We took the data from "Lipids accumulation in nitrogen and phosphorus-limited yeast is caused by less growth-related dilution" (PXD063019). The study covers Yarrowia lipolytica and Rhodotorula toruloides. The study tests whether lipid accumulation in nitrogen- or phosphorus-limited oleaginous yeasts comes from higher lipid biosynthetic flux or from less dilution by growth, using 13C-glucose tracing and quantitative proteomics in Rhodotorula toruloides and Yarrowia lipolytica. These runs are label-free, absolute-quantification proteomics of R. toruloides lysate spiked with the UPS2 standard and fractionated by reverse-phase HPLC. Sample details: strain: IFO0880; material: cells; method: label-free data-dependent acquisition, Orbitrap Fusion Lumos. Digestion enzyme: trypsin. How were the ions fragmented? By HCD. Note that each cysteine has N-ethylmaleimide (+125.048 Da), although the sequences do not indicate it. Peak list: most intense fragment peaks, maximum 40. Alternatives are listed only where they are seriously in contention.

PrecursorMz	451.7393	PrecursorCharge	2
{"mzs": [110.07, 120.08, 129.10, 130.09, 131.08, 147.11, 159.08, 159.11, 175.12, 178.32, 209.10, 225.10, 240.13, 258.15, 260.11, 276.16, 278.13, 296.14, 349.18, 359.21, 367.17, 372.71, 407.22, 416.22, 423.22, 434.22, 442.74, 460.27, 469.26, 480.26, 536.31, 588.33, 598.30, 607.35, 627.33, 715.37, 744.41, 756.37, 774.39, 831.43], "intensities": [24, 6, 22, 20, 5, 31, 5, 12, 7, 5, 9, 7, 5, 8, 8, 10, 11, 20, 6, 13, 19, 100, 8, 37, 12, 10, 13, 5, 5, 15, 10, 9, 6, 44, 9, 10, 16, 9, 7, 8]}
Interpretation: ASHALFEK
Probability correct: 99%
Chemical formula: C41H63N11O12; Matched intensity: 81%; Cleavages seen: 7 of 7; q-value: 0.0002; Observed mass: 901.464 Da
Peak identities: 147.11 y_1, 276.16 y_2, 423.22 y_3, 536.31 y_4, 607.35 y_5, 744.41 y_6, 372.71 y_6^2+, 416.22 y_7^2+, 159.08 b_2, 296.14 b_3, 367.17 b_4, 480.26 b_5, 627.33 b_6, 756.37 b_7, 129.10 y_1-H2O, 130.09 y_1-NH3, 258.15 y_2-H2O, 407.22 y_7-H2O^2+, 278.13 b_3-H2O, 131.08 a_2, 442.74 parent-H2O^2+, 209.10 int. HA, 225.10 int. SH, 469.26 int. HALF, 110.07 immonium H, 120.08 immonium F